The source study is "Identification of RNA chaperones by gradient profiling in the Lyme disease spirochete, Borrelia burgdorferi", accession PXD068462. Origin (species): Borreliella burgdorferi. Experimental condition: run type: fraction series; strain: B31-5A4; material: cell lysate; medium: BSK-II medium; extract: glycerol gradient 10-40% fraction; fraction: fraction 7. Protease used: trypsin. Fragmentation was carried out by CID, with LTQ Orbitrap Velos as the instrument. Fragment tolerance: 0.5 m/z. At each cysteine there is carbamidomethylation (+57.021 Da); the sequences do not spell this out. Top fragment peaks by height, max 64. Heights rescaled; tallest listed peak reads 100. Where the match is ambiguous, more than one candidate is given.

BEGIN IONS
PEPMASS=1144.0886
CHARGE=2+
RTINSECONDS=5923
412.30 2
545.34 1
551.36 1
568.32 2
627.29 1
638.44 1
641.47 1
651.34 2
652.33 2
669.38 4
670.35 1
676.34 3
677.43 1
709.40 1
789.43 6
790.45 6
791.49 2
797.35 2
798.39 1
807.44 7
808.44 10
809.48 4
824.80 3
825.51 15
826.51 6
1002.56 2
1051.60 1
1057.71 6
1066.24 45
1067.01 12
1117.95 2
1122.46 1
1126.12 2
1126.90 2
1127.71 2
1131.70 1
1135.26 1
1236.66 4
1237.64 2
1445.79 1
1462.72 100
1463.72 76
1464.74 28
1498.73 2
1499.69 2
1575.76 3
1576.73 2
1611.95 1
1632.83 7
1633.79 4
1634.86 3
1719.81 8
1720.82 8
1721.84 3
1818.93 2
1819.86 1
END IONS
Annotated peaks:
545.34  y4
676.34  y5
789.43  y6
1002.56  y8
1236.66  y10
1462.72  y12
1575.76  y13
1632.83  y14
1719.81  y15
1818.93  y16
1066.24  y19++
568.32  b6
825.51  b9
1498.73  b15
807.44  b9-H2O
808.44  b9-NH3
797.35  a9
677.43  y5 isotope
809.48  b9-NH3 isotope
826.51  b9 isotope
1237.64  y10 isotope
1463.72  y12 isotope
1499.69  b15 isotope
1576.73  y13 isotope
1633.79  y14 isotope
1720.82  y15 isotope
1819.86  y16 isotope
ID: GVPTNVSGIPESFNVLMQELR
Conf.: 0.99
Other contenders: -
Theoretical neutral mass: 2286.1678 Da
Intensity explained: 77%
From protein: DNA-directed RNA polymerase subunit beta (rpoB, Q59191)
Residues: 1106-1126
Species: Borreliella burgdorferi